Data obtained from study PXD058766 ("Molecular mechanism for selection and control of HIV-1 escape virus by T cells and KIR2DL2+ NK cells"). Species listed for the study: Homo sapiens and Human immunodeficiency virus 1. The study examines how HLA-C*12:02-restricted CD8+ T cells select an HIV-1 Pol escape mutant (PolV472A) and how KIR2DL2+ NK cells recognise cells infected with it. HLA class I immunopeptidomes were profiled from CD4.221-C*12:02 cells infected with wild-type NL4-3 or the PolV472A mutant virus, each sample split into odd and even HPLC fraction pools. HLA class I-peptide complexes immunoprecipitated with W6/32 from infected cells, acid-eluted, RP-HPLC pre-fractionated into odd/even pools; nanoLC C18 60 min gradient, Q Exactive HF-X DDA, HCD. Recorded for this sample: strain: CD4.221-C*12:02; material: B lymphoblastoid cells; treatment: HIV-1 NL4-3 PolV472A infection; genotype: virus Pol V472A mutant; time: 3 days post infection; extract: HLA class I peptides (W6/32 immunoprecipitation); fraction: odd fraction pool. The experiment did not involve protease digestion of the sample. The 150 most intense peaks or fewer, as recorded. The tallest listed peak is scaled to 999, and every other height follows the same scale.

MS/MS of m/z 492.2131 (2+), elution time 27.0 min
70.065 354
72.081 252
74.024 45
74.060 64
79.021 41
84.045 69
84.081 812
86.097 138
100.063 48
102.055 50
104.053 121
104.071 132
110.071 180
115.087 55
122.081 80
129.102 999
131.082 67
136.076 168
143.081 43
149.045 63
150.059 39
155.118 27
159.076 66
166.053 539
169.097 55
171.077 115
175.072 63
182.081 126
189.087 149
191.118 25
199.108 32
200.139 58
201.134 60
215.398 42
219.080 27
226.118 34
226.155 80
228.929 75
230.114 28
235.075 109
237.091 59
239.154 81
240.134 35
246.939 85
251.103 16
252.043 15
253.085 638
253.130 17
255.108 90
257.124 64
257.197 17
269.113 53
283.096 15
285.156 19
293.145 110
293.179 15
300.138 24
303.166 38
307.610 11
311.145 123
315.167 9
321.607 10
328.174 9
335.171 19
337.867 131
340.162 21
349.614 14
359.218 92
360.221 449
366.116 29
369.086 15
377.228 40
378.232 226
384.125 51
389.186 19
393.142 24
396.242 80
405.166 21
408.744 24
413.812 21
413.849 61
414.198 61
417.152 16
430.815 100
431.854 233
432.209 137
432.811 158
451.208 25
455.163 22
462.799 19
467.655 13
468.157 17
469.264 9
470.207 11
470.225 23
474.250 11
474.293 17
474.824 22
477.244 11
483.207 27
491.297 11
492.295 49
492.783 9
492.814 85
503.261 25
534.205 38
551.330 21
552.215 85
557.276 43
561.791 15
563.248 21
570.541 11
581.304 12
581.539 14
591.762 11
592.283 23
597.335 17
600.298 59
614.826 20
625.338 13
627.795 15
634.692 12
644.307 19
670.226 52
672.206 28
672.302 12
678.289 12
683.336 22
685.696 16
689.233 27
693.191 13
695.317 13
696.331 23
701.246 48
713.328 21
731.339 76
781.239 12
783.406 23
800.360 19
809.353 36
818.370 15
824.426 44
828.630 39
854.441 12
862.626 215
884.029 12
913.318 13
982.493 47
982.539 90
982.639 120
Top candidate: SSKEPAMSM(+15.99) 99%
Molecular formula: C38H66N10O16S2
Precursor error: +1.7 ppm
Intensity explained: 33%
Bond coverage: 7 of 8
Protein: WD repeat and HMG-box DNA-binding protein 1 (WDHD1, O75717)
Residues: 919-927
Measured neutral mass: 982.412 Da
Peak assignments: 70.065 -> imm P, 84.045 -> imm E-H2O, 84.081 -> imm K-NH3, 102.055 -> imm E, 104.053 -> imm M, 166.053 -> y1, 175.072 -> b2, 189.087 -> y2-CH4SO, 235.075 -> y2-H2O, 253.085 -> y2, 285.156 -> b3-H2O, 300.138 -> internal-PAM, 303.166 -> b3, 366.116 -> y3-H2O, 384.125 -> y3, 414.198 -> b4-H2O, 432.209 -> b4, 455.163 -> y4, 483.207 -> p-H2O(2+), 534.205 -> y5-H2O, 552.215 -> y5, 600.298 -> b6, 713.328 -> b7-H2O, 731.339 -> b7, 800.360 -> b8-H2O, 809.353 -> y7, 818.370 -> b8